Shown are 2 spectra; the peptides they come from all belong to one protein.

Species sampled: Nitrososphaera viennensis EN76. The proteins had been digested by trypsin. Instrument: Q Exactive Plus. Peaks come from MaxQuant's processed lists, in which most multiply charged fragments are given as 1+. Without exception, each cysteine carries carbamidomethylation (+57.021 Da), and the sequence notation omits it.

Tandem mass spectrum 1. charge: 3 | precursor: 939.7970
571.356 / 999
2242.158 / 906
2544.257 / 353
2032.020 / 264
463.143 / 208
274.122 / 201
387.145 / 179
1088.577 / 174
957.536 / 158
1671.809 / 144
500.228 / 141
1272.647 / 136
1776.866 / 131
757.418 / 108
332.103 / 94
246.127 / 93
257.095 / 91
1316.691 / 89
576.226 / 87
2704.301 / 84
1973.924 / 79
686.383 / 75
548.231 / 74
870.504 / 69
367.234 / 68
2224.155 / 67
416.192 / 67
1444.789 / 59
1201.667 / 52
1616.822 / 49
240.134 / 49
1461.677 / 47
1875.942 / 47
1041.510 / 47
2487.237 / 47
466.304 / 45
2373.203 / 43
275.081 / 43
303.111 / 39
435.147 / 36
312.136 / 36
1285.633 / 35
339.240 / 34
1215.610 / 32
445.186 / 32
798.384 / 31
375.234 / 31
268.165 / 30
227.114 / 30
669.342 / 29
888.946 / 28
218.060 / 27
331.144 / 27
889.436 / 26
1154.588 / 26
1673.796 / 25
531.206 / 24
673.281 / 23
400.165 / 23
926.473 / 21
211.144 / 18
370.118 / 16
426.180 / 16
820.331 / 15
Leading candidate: ICGGGMPIGVVCGDKDIMSLADPVSIR
Confidence in the match: confident
Ions assigned: {"y3": 375.234, "y5": 571.356, "y6": 686.383, "y7": 757.418, "y8": 870.504, "y9": 957.536, "y10": 1088.577, "y11": 1201.667, "y12": 1316.691, "y13": 1444.789, "y15": 1616.822, "y16": 1776.866, "y16(2+)": 888.946, "y17": 1875.942, "y19": 2032.020, "y21": 2242.158, "y22": 2373.203, "y23(2+)": 1215.610, "y24": 2487.237, "y25": 2544.257, "y25(2+)": 1272.647, "y26": 2704.301, "b2": 274.122, "b3": 331.144, "b5": 445.186, "b6": 576.226, "b7": 673.281, "b11": 1041.510, "y21-18": 2224.155, "a2": 246.127, "a6": 548.231, "int PI": 211.144, "int CG": 218.060, "int PIG": 268.165, "int CGG": 275.081, "int GGGM": 303.111, "int CGGG": 332.103, "int PIGV": 367.234, "int PIGVV": 466.304}

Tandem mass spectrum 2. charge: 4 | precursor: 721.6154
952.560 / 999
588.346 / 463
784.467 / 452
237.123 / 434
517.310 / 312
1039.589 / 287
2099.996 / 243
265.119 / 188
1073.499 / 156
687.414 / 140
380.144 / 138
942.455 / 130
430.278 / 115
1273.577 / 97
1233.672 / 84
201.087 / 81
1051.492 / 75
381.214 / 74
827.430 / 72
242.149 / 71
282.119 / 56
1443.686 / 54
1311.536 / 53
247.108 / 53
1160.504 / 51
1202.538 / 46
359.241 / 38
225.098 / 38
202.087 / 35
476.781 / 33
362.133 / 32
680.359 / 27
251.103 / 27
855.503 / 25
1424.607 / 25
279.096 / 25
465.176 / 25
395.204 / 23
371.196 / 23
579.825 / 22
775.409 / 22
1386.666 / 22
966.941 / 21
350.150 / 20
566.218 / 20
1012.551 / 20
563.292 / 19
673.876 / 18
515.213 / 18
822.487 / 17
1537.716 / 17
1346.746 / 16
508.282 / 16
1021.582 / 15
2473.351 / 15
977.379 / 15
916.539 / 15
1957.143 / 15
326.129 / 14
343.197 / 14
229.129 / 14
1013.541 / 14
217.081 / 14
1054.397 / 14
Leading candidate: YTDYWMGHWALILGHSPAPVASALAR
Confidence in the match: confident
Ions assigned: {"y3": 359.241, "y4": 430.278, "y5": 517.310, "y6": 588.346, "y7": 687.414, "y8": 784.467, "y9": 855.503, "y10": 952.560, "y10(2+)": 476.781, "y11": 1039.589, "y13": 1233.672, "y14": 1346.746, "y14(2+)": 673.876, "y17(2+)": 822.487, "y20(2+)": 1012.551, "b2": 265.119, "b3": 380.144, "b8": 1054.397, "b10": 1311.536, "b11": 1424.607, "b12": 1537.716, "b18": 2099.996, "y2-17": 229.129, "y11-18": 1021.582, "y12-18(2+)": 579.825, "b2-18": 247.108, "b3-18": 362.133, "a2": 237.123, "int TD": 217.081, "int HS": 225.098, "int DY-28": 251.103, "int DY": 279.096, "int GHS": 282.119, "int MGH": 326.129, "int ASAL": 343.197, "int YW": 350.150, "int LGHS": 395.204, "int DYW": 465.176}

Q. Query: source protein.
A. Glutamate-1-semialdehyde 2,1-aminomutase (hemL1, A0A060HG29).

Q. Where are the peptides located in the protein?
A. YTDYWMGHWALILGHSPAPVASALAR (64-89), ICGGGMPIGVVCGDKDIMSLADPVSIR (275-301).

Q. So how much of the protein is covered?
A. In residues: 53 of 448, or 12%.